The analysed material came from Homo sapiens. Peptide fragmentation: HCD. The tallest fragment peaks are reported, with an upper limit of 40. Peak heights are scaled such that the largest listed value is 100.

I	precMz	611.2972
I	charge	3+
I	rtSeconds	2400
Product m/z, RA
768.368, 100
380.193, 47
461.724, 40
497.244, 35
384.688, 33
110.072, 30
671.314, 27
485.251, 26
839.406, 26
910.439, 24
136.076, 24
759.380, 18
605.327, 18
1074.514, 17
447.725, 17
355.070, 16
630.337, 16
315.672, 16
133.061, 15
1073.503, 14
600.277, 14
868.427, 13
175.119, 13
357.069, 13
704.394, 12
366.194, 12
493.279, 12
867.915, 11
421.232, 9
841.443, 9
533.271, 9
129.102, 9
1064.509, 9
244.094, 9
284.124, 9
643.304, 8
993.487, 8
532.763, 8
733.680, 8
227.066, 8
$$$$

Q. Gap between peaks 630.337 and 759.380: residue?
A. It works out to 129.043, which fits glutamate (E) (residue mass 129.043).

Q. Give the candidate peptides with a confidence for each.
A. PPGLQHEYAAPADYFR (very high)

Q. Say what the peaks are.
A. 768.368 (y6); 380.193 (b7 2+); 461.724 (b8 2+); 497.244 (b9 2+); 384.688 (y6 2+); 110.072 (imm H); 671.314 (y5); 485.251 (y3); 839.406 (y7); 910.439 (y8); 136.076 (imm Y); 759.380 (b7); 1074.514 (y9 isotope); 630.337 (b6); 315.672 (b6 2+); 1073.503 (y9); 600.277 (y4); 175.119 (y1); 493.279 (b5); 867.915 (y15 2+); 1064.509 (b10); 284.124 (int. PAD); 993.487 (b9); 532.763 (b10 2+)

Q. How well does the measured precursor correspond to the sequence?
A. The theoretical m/z is 611.2969, which gives an error of +0.5 ppm.

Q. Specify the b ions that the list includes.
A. b5, b6, b7, b8, b9 and b10.